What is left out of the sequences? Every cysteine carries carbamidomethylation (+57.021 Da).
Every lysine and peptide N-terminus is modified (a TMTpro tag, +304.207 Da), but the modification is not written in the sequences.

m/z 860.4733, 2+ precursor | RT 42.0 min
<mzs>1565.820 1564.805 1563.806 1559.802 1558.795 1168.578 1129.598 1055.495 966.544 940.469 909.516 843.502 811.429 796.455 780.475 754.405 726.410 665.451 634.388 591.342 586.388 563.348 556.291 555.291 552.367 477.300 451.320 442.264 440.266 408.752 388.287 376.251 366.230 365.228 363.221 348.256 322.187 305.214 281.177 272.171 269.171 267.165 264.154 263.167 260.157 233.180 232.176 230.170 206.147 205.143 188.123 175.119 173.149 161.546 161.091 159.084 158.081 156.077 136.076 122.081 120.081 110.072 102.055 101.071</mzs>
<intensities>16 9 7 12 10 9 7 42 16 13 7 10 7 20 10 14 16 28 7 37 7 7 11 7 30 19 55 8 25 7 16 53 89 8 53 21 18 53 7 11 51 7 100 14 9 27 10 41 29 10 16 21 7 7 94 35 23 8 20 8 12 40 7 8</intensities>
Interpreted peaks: 451.320 [y1], 552.367 [y2], 665.451 [y3], 780.475 [y4], 909.516 [y5], 966.544 [y6], 1129.598 [y7], 376.251 [b1], 477.300 [b2], 591.342 [b3], 754.405 [b4], 811.429 [b5], 940.469 [b6], 1055.495 [b7], 1168.578 [b8], 348.256 [a1], 563.348 [a3], 726.410 [a4], 102.055 [imm(E)], 136.076 [imm(Y)], 305.214 [cleaved tag]
Proposed peptide: ATNYGEDLTK
Assignment confidence: 0.99
Close rivals: n/a
Calculated monoisotopic mass: 1718.9336 Da; Precursor error: -0.9 ppm; Intensity explained: 34%; Species: Homo sapiens; Measured neutral mass: 1718.932 Da

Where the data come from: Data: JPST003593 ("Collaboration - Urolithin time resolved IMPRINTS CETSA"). Source species: Homo sapiens. Conditions of this sample: strain: HEK293; material: cells; fraction: 8. The protease here was trypsin. The mass spectrometer used was Q Exactive, with HCD as the fragmentation method.